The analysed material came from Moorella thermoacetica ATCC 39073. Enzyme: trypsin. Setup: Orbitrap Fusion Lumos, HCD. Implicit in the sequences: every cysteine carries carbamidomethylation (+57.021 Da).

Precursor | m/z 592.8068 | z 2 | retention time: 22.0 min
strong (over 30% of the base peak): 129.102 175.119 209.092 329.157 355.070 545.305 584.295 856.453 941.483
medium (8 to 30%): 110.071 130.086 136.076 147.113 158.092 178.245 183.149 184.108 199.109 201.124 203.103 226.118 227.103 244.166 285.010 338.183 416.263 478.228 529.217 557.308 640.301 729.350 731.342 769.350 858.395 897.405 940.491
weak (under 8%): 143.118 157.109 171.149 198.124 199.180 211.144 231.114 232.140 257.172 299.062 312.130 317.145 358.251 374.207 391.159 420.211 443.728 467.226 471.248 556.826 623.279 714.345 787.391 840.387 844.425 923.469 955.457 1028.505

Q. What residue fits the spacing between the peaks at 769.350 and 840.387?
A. That is a gap of 71.037, so it matches alanine (A) (residue mass 71.037).

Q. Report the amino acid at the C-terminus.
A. Arginine (R).

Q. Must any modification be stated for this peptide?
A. Negative.

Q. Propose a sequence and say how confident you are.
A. RGDPVDEAGLR
How sure: 0.99
Other contenders: none

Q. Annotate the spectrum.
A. y1-H2O at 157.109 | y1-NH3 at 158.092 | y1 at 175.119 | b3-NH3 at 312.130 | b3 at 329.157 | y4 at 416.263 | y5 at 545.305 | prec-NH3++ at 584.295 | b6-NH3 at 623.279 | b6 at 640.301 | b7 at 769.350 | b8 at 840.387 | y8 at 856.453 | b9 at 897.405 | y10 at 1028.505

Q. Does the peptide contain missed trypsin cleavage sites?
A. The count is 1, after R1.